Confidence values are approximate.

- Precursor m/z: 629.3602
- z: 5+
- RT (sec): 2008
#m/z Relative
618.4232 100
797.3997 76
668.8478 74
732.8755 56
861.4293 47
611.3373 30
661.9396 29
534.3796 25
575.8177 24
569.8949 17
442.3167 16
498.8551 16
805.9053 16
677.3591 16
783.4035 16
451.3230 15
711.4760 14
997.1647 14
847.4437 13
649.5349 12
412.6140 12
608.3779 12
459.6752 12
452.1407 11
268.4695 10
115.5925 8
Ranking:
1. (+304.21)-TRELQSMADQEQVSPAAIK(+304.21)K(+304.21) (very strong)
Molecular formula: C117[13C]21H235N31[15N]6O42S
Monoisotopic mass: 3141.7638 Da
Precursor error: +0.3 ppm
Intensity explained: 80%
Protein: Pyrroline-5-carboxylate reductase 1, mitochondrial (PYCR1, P32322)
Residues: 265-284
Taxon: Homo sapiens
Neutral mass: 3141.765 Da
Peak annotations: 451.3230 y1, 442.3167 y2++, 498.8551 y3++, 534.3796 y4++, 569.8949 y5++, 618.4232 y6++, 412.6140 y6+++, 661.9396 y7++, 711.4760 y8++, 575.8177 b7++, 611.3373 b8++, 668.8478 b9++, 732.8755 b10++, 797.3997 b11++, 861.4293 b12++

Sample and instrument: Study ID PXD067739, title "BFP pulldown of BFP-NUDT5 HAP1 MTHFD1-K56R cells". Biological source: Homo sapiens. Recorded for this sample: strain: HAP1; material: cells; genotype: MTHFD1 K56R; extract: BFP pulldown. Protease: trypsin. The spectra come from Orbitrap Fusion Lumos, and fragmentation was by HCD.